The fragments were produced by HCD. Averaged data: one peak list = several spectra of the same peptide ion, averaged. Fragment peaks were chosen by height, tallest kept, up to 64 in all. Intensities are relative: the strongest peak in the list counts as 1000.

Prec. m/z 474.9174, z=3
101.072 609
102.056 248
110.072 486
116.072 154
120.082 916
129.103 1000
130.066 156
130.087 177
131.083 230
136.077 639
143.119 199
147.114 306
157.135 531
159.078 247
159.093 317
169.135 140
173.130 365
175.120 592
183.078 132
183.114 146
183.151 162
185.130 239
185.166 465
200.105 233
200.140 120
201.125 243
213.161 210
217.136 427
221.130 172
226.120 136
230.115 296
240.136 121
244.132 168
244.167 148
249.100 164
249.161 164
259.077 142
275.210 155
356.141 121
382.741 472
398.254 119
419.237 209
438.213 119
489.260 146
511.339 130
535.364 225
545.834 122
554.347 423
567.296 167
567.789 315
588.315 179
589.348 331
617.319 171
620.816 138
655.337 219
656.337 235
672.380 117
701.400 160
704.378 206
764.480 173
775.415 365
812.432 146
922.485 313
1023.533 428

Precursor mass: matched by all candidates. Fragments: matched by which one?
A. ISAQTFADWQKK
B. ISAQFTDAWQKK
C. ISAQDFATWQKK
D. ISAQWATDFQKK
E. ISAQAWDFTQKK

(A)
Matching the b and y ions to the spectrum gives 9 for A, 7 for B, 6 for C, 6 for D and 5 for E.

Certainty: 99%
Ion assignments:
101.072 immonium Q
120.082 immonium F
129.103 y1-H2O
130.087 y1-NH3
147.114 y1
159.093 immonium W
173.130 a2
183.114 b2-H2O
201.125 b2
244.167 a3
275.210 y2
567.296 y9-H2O^2+
567.789 y9-NH3^2+
589.348 y4
655.337 y11^2+
704.378 y5
775.415 y6
922.485 y7
1023.533 y8